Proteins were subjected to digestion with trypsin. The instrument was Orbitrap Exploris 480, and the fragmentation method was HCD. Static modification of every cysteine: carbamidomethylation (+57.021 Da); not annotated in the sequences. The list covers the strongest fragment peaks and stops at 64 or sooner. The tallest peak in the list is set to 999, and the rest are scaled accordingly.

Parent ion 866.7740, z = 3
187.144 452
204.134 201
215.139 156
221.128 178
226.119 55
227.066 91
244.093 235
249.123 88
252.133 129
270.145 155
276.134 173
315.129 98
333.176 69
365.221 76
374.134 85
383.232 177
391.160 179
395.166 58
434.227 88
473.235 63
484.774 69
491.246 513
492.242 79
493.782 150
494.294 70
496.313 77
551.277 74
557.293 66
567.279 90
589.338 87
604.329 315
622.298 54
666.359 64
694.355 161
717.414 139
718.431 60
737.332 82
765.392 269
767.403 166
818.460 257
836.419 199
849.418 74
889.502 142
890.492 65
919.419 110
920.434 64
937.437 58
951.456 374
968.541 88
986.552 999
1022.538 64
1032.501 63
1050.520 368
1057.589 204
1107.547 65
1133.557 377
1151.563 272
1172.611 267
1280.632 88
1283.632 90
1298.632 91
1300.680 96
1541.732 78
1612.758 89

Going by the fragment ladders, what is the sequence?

Precursor m/z 866.7740 at 3+ works out to 2597.300 Da neutral mass.

y ions, from the C-terminus, starting at water plus a proton (19.018):
y2 204.134: +185.116 = a gap that could be G + K
y3 333.176: +129.042 = E
y4 434.227: +101.051 = T
y5 491.246: +57.019 = G
y6 604.329: +113.083 = L/I
y7 717.414: +113.085 = L/I
y8 818.460: +101.046 = T
y9 889.502: +71.042 = A
y10 986.552: +97.050 = P
y11 1057.589: +71.037 = A
y12 1172.611: +115.022 = D
y13 1300.680: +128.069 = Q
MH+ minus the last y ion: 1297.63 = a stretch that the mass alone does not identify

b ions in order from the N-terminus, measured from a proton (1.007):
b2 215.139: +214.132 = a gap that could be L/I + T
b ion 557.293: +342.154 = a stretch that the mass alone does not identify
b ion 694.355: +137.062 = H
b ion 765.392: +71.037 = A
b ion 836.419: +71.027 = A
b ion 951.456: +115.037 = D
b ion 1050.520: +99.064 = V
b ion 1151.563: +101.043 = T
b ion 1298.632: +147.069 = F
b ion 1541.732: +243.100 = a gap that could be D + Q, or E + N, or G + W
b ion 1612.758: +71.026 = A

These singly charged ions give only part of the sequence: [gap 214.132][gap 342.154]HAADVTFQDAPATLLGTE[gap 185.116]. Each L may be isoleucine.

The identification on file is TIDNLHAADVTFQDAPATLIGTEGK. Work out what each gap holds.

TI weighs 214.132, for the gap of 214.132.
DNL weighs 342.154, for the gap of 342.154.
GK weighs 185.116, for the gap of 185.116.
Peptide mass: 2597.297 Da (calculated).

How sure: 0.99
Fragment matches:
986.552 y10
491.246 y5
187.144 a2
1133.557 b22++
951.456 b9
1050.520 b10
604.329 y6
1151.563 b11
765.392 b7
1172.611 y12
818.460 y8
244.093 QD internal
1057.589 y11
204.134 y2
836.419 b8
391.160 FQD internal
221.128 TF-CO internal
383.232 PATL internal
276.134 FQ internal
694.355 b6
215.139 b2
270.145 PAT internal
493.782 y10++
889.502 y9
717.414 y7
252.133 PAT-H2O internal
315.129 QDA internal
1300.680 y13
1298.632 b12
567.279 b11-H2O++
1283.632 y13-NH3
1612.758 b15
249.123 TF internal
968.541 y10-H2O
434.227 y4
1280.632 b12-H2O
1541.732 b14
496.313 PATLI internal
484.774 y10-H2O++
333.176 y3
557.293 b5
666.359 a6
473.235 y5-H2O
1032.501 b10-H2O
395.166 HAAD internal